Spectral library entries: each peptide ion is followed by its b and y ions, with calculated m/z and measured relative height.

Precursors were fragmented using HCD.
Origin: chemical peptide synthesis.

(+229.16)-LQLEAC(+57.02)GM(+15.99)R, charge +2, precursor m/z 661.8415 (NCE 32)
175.12 59 y1
322.15 1 y2
343.25 92 b1
379.18 4 y3
471.31 67 b2
539.21 2 y4
584.40 30 b3
610.24 21 y5
713.44 100 b4
739.29 7 y6
784.48 53 b5
852.37 10 y7
944.51 29 b6
980.43 19 y8
1001.53 33 b7
1148.56 7 b8

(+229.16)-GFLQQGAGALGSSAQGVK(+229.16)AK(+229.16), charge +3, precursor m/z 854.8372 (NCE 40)
287.19 42 b1
376.28 55 y1
402.79 10 y3²⁺
434.26 92 b2
447.31 47 y2
452.32 7 y4²⁺
480.83 24 y5²⁺
544.86 13 y6²⁺
547.34 85 b3
580.38 13 y7²⁺
623.90 12 y8²⁺
667.41 11 y9²⁺
675.40 100 b4
695.92 26 y10²⁺
752.47 14 y11²⁺
787.99 6 y12²⁺
803.46 49 b5
804.57 45 y3
816.50 16 y13²⁺
852.01 5 y14²⁺
860.48 43 b6
880.53 17 y15²⁺
931.52 34 b7
944.55 15 y16²⁺
960.66 51 y5
988.54 51 b8
1008.58 3 y17²⁺
1058.60 12 b18²⁺
1059.58 63 b9
1065.13 3 y18²⁺
1088.72 21 y6
1094.12 4 b19²⁺
1159.76 17 y7
1172.66 20 b10
1229.68 9 b11
1246.79 15 y8
1333.82 10 y9
1390.84 25 y10
1403.75 7 b13
1503.93 9 y11
1574.96 4 y12
1631.98 5 y13
1659.87 2 b16
1758.93 4 b17
1760.04 5 y15

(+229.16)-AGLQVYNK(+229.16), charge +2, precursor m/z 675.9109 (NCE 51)
301.21 56 b1
358.23 100 b2
376.28 21 y1
471.31 69 b3
490.32 14 y2
599.37 64 b4
653.38 9 y3
698.44 6 b5
752.45 2 y4

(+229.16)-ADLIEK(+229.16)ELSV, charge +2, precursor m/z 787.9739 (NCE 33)
205.12 4 y2
301.21 18 b1
416.23 60 b2
529.32 20 b3
564.86 27 b6²⁺
629.38 80 b7²⁺
642.40 18 b4
685.92 100 b8²⁺
729.43 82 b9²⁺
771.45 19 b5
804.50 18 y5
933.55 18 y6
1046.63 14 y7
1159.71 28 y8
1274.74 11 y9